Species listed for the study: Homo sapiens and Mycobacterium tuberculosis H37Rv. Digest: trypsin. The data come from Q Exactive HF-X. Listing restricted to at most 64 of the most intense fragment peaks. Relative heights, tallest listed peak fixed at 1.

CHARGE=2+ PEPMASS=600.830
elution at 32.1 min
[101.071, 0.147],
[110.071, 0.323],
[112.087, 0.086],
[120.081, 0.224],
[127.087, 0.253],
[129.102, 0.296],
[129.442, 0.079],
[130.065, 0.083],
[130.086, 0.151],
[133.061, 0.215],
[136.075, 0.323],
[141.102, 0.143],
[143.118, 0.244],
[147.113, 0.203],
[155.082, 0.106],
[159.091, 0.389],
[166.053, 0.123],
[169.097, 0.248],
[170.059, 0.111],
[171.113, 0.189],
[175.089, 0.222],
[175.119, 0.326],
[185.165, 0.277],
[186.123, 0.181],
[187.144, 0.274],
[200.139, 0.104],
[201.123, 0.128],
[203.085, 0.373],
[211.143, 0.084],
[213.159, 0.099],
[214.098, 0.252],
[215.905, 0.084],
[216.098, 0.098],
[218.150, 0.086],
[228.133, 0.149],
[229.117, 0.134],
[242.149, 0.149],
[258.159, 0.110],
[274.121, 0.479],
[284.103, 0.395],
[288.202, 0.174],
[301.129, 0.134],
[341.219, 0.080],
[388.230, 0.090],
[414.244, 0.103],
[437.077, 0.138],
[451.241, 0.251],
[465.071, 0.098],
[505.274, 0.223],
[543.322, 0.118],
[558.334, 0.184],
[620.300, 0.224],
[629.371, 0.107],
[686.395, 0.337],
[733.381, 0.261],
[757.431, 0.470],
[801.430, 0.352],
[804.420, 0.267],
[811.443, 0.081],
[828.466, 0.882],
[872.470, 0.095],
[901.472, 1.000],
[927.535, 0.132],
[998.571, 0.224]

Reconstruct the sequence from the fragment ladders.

Precursor record: m/z 600.830 | charge 2+ | neutral mass 1199.645 Da.

y series, read from the C-terminus, beginning at water plus a proton (19.018):
y1 175.119: +156.101 = R
y(n) 388.230: +213.111 = maybe G + R, or N + V; order not shown
y(n) 558.334: +170.104 = maybe A + V, or G + L/I; order not shown
y(n) 686.395: +128.061 = Q
y(n) 757.431: +71.036 = A
y(n) 828.466: +71.035 = A
y(n) 927.535: +99.069 = V
y(n) 998.571: +71.036 = A
Final y -> MH+: 202.08 = maybe A + M, or T + T; order not shown

b ions: N-terminus first, starting mass one proton (1.007):
b2 203.085: +202.078 = maybe A + M, or D + S, or T + T; order not shown
b3 274.121: +71.036 = A

From these steps alone: [gap 202.078]AVAAQ[gap 170.104][gap 213.111]R.

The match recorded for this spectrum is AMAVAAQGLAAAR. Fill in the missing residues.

202.078 = AM (calculated 202.078)
170.104 = GL (calculated 170.106)
213.111 = AAA (calculated 213.111)
Calculated mass 1199.644 Da; observed 1199.645 Da.

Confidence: 99%
Assignments:
- immonium Q, 101.071
- immonium R-NH3, 112.087
- a2+, 175.089
- y1+, 175.119
- b2+, 203.085
- internal AVA, 242.149
- b3+, 274.121
- y4+, 388.230
- y6+, 558.334
- y7+, 686.395
- y8+, 757.431
- y9-NH3+, 811.443
- y9+, 828.466
- y10+, 927.535
- y11+, 998.571